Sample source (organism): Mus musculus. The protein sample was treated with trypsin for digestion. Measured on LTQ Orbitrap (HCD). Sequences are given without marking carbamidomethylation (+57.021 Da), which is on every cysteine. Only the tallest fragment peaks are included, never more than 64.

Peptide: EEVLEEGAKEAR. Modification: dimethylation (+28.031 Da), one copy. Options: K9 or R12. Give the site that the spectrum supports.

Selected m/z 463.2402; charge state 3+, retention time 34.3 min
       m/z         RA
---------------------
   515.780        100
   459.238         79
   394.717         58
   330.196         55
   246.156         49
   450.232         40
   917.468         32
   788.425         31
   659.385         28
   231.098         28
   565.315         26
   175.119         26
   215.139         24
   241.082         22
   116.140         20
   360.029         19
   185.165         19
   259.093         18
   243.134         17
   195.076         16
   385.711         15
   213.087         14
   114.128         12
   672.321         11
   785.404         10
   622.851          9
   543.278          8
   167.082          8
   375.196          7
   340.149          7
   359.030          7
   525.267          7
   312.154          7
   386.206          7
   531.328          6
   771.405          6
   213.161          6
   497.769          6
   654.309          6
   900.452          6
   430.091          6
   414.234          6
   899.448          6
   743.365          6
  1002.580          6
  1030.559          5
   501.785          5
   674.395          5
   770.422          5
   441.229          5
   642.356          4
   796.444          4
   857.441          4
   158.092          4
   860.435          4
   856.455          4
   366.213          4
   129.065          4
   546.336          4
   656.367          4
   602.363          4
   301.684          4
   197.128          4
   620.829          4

The fragment evidence, y1 at 175.119, y2 at 246.156 and y3 at 375.196, agrees with K9 but not with R12. Answer: K9 (EEVLEEGAK[Dimethyl]EAR).

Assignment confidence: 90%
Annotation: y9^2 515.78 | y8^2 459.24 | y7^2 394.72 | y6^2 330.20 | y2 246.16 | y8-H2O^2 450.23 | y8 917.47 | y7 788.43 | y6 659.39 | a2 231.10 | y10^2 565.32 | y1 175.12 | internal LE-CO 215.14 | b2-H2O 241.08 | internal VL-CO 185.17 | b2 259.09 | internal LE 243.13 | y7-H2O^2 385.71 | y3 375.20 | b3-H2O 340.15 | y7-NH3^2 386.21 | y4 531.33 | y7-NH3 771.41 | internal VL 213.16 | internal EGAK[Dimethyl] 414.23 | y9 1030.56 | y7-H2O 770.42 | y6-NH3 642.36 | y1-NH3 158.09 | internal GA 129.07 | y5 602.36 | y5^2 301.68 | y11-H2O^2 620.83